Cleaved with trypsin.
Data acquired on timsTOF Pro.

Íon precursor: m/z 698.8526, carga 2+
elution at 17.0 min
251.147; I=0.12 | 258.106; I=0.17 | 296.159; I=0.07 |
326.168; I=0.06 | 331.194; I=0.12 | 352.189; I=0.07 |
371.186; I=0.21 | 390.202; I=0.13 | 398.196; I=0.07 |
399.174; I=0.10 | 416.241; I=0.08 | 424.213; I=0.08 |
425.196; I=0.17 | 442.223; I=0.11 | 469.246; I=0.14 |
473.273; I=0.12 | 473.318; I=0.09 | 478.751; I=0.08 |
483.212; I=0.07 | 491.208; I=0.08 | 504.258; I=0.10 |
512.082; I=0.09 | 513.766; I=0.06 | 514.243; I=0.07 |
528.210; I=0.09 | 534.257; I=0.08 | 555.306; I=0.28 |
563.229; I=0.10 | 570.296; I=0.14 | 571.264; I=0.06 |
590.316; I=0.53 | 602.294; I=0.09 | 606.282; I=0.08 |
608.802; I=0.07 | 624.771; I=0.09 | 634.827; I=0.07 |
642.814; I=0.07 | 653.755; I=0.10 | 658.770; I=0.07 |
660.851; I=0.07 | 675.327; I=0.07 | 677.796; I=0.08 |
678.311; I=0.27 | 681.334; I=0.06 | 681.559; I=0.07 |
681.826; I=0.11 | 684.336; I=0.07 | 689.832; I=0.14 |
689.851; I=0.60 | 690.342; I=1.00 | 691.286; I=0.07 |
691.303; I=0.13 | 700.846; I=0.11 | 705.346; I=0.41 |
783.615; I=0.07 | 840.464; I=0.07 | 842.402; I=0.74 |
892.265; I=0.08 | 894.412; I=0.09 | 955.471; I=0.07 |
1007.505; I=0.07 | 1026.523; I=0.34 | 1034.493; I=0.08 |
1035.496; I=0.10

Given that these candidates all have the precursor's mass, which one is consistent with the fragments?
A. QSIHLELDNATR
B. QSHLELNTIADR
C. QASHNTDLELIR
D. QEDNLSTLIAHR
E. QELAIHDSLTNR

E: QELAIHDSLTNR. The number of matched b and y ions is 1 for A, 1 for B, 1 for C, 2 for D and 13 for E.

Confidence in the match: 0.99
Peaks accounted for: 690.342 = prec-NH3++; 842.402 = y7+; 689.851 = prec-H2O++; 590.316 = y5+; 705.346 = y6+; 1026.523 = y9+; 555.306 = b5+; 371.186 = b3+; 258.106 = b2+; 425.196 = b4-NH3+; 570.296 = y10++; 469.246 = y8-H2O++; 390.202 = y3+; 251.147 = internal-IH; 442.223 = b4+; 504.258 = b9++; 894.412 = b8+; 424.213 = b4-H2O+; 955.471 = y8+; 675.327 = b6-NH3+; 634.827 = y11++; 1007.505 = b9+; 513.766 = y9++